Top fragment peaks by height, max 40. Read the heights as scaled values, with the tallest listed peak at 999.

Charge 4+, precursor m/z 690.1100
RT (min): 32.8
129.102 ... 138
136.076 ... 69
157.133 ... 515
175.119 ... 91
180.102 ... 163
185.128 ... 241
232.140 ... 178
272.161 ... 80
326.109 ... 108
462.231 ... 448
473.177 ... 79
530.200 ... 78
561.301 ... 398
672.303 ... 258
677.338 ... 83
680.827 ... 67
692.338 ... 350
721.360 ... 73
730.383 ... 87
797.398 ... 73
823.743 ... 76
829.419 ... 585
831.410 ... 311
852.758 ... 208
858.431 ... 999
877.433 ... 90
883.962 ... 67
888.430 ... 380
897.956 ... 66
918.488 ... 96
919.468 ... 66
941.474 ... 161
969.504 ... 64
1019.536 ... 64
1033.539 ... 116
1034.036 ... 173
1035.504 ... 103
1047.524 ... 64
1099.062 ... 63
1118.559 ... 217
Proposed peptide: AISPQVPPHRRPGEPFNGQMVTEGR 0.90
Modified residues: none
Chemical formula: C119H189N39O35S
Share of listed intensity explained: 58%
Protein match: Thrombospondin type-1 domain-containing protein 4 (THSD4, Q6ZMP0)
Protein's organism: Homo sapiens
Order not shown by the fragments: A1-I2, P4-V6, P7-G18, T22-E23
Peak annotations: [(858.431, "y23+++"), (829.419, "y22+++"), (157.133, "a2"), (462.231, "y4"), (561.301, "y5"), (692.338, "y6"), (185.128, "b2"), (232.140, "y2"), (1034.036, "b19++ isotope"), (1033.539, "b19++"), (175.119, "y1"), (272.161, "b3"), (721.360, "y19+++"), (969.504, "b18++"), (1099.062, "b20++")]

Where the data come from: Organism: Homo sapiens. MS/MS fragmentation: HCD.